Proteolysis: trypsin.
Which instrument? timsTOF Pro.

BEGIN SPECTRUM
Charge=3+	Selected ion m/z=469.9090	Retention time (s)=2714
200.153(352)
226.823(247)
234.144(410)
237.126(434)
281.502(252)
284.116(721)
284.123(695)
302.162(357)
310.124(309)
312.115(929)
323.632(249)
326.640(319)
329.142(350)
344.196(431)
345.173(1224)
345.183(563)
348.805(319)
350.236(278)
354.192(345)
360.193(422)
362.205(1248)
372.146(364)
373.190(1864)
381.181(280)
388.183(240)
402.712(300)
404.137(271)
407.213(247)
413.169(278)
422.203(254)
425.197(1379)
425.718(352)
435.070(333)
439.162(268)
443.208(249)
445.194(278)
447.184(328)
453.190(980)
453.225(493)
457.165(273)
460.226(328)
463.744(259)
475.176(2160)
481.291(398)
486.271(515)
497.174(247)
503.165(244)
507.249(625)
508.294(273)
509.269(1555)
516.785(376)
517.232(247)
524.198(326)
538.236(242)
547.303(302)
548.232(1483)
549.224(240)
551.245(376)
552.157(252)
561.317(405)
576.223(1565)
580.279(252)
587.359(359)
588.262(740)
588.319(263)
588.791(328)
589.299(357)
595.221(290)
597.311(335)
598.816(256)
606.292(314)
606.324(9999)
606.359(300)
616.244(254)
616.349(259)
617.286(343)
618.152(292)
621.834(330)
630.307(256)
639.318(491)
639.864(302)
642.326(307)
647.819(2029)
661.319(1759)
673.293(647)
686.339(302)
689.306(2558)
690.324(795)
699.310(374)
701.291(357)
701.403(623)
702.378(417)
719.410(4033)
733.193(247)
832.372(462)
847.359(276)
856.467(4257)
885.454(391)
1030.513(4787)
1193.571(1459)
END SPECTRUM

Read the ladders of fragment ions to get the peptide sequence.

The precursor, m/z 469.9090 with charge state 3+, has neutral mass 1406.705 Da.

Start at 19.018 (water plus a proton) and follow the y series from the C-terminus:
y2 234.144: +215.126 = a gap consistent with K + S
y3 362.205: +128.061 = Q
y4 509.269: +147.064 = F
y5 606.324: +97.055 = P
y6 719.410: +113.086 = L/I
y7 856.467: +137.057 = H
y8 1030.513: +174.046 = C(+71.04)
y9 1193.571: +163.058 = Y
From the last y ion to the intact peptide (MH+): 214.14 = a gap consistent with L/I + T

The steps fix [gap 214.14]YC[Propionamide]HLPFQ[gap 215.126], where a mass stands for residues that they leave open. Any L could be I.

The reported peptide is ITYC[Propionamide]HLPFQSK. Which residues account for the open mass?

214.14: IT, 214.132 by calculation
215.126: SK, 215.127 by calculation
The whole peptide comes to 1406.702 Da, against 1406.705 measured.

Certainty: 99%
Marked peaks: 234.144 -> y2; 284.116 -> C[Propionamide]H-CO internal; 312.115 -> C[Propionamide]H internal; 344.196 -> y3-H2O; 345.173 -> y3-NH3; 360.193 -> b3-H2O; 362.205 -> y3; 373.190 -> PFQ internal; 425.197 -> C[Propionamide]HL internal; 439.162 -> TYC[Propionamide] internal; 475.176 -> YC[Propionamide]H internal; 486.271 -> LPFQ internal; 507.249 -> y8-NH3²⁺; 509.269 -> y4; 576.223 -> TYC[Propionamide]H internal; 588.262 -> YC[Propionamide]HL internal; 588.319 -> y5-H2O; 589.299 -> y5-NH3; 606.324 -> y5; 647.819 -> y10²⁺; 689.306 -> b5; 701.403 -> y6-H2O; 702.378 -> y6-NH3; 719.410 -> y6; 856.467 -> y7; 1030.513 -> y8; 1193.571 -> y9